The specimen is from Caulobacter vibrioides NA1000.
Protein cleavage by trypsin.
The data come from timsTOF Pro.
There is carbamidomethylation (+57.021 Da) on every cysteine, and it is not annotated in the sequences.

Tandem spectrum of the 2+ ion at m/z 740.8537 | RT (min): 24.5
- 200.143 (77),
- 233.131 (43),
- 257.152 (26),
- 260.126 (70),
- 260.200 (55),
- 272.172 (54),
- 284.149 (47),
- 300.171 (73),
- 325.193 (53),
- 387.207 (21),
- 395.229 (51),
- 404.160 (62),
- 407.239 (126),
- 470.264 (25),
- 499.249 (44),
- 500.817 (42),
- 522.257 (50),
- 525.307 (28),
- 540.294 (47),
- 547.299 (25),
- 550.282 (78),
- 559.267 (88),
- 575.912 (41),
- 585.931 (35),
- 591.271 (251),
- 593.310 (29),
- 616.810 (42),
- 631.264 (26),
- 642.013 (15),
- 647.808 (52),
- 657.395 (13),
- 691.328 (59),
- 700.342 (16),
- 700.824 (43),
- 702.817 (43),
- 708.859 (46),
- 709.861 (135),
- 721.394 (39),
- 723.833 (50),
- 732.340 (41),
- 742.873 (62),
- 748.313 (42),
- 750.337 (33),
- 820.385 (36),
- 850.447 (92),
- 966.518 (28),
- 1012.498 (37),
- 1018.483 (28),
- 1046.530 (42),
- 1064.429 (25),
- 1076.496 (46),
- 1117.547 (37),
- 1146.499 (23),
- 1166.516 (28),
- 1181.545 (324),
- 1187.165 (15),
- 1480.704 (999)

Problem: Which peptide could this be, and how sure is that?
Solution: WISEDEKADM[Oxidation]LK (0.99)

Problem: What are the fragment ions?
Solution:
| m/z | ion |
|---|---|
| 260.200 | y2 |
| 272.172 | a2 |
| 300.171 | b2 |
| 387.207 | b3 |
| 407.239 | y3 |
| 522.257 | y4 |
| 591.271 | y10++ |
| 631.264 | b5 |
| 647.808 | y11++ |
| 657.395 | y6-CH4SO |
| 708.859 | parent-CH4SO++ |
| 721.394 | y6 |
| 732.340 | parent-NH3++ |
| 850.447 | y7 |
| 1076.496 | y9-H2O |
| 1117.547 | y10-CH4SO |
| 1181.545 | y10 |
| 1480.704 | parent |

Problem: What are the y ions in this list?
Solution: y2, y3, y4, y6, y7, y10 and y11.

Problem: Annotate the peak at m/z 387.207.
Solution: The peak at m/z 387.207 belongs to b3, i.e. the first 3 residues (WIS), charge 1+.

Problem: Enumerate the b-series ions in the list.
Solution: b2, b3 and b5.

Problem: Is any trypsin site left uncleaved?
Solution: It contains 1, located after K7.